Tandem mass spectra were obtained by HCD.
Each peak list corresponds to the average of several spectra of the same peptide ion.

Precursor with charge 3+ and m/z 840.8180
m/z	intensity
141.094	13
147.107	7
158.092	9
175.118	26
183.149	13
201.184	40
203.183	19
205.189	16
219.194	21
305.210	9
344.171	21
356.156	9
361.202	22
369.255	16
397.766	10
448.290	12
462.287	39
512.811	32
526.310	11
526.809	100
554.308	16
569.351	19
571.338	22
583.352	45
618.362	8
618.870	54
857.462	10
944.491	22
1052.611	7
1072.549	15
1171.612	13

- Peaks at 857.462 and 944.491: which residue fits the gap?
  With a residue mass of 87.032, serine (S) matches the gap of 87.029.

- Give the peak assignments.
  y1-17	158.092
y1	175.118
intact tag	305.210
y2-17	344.171
y2	361.202
b1^2	369.255
b2^2	397.766
b3^2	462.287
b4^2	526.809
y4-17	554.308
y4	571.338
b5^2	583.352
b6^2	618.870
y7	857.462
y8	944.491
b4	1052.611
y9	1072.549
y10	1171.612

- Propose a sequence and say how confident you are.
  (+304.21)-K(+304.21)GEEIAIVQSGTQPIWR 99%

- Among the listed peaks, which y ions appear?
  y1, y2, y4, y7, y8, y9 and y10.

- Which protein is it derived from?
  Plastidial pyruvate kinase 2 (PKP2, Q9FLW9), residues 551 to 567.

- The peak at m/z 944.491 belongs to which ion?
  The peak at m/z 944.491 belongs to y8, i.e. the last 8 residues (SGTQPIWR), charge 1+.

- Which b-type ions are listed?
  b1, b2, b3, b4, b5 and b6.